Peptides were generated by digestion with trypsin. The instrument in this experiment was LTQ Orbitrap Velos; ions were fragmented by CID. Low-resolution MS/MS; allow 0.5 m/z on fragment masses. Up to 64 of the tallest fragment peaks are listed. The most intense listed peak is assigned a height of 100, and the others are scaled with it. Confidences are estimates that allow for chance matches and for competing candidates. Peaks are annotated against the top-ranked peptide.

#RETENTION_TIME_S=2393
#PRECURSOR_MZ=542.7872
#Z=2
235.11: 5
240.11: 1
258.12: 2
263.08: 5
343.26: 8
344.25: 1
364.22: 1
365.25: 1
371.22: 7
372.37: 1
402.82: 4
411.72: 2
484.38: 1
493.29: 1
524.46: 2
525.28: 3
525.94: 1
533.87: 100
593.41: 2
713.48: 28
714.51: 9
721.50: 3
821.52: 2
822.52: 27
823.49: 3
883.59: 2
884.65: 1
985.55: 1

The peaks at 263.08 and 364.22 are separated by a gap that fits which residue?
The gap equals 101.14 and corresponds to threonine (T), which has a residue mass of 101.05.

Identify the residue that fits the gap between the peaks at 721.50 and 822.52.
A difference of 101.02 is observed; it matches threonine (T), residue mass 101.05.

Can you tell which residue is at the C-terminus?
Lysine [K].

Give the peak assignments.
721.50 y6; 822.52 y7; 411.72 y7++; 263.08 b2; 364.22 b3; 402.82 y7-H2O++; 235.11 a2; 533.87 parent-H2O++; 823.49 y7 isotope

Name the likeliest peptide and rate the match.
{"VYTQDLFAK": "99%"}

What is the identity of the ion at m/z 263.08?
m/z 263.08 represents b2, namely the first 2 residues (VY), charge 1+.

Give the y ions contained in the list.
y6 and y7.

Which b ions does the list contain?
b2 and b3.

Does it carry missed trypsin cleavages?
Zero missed sites.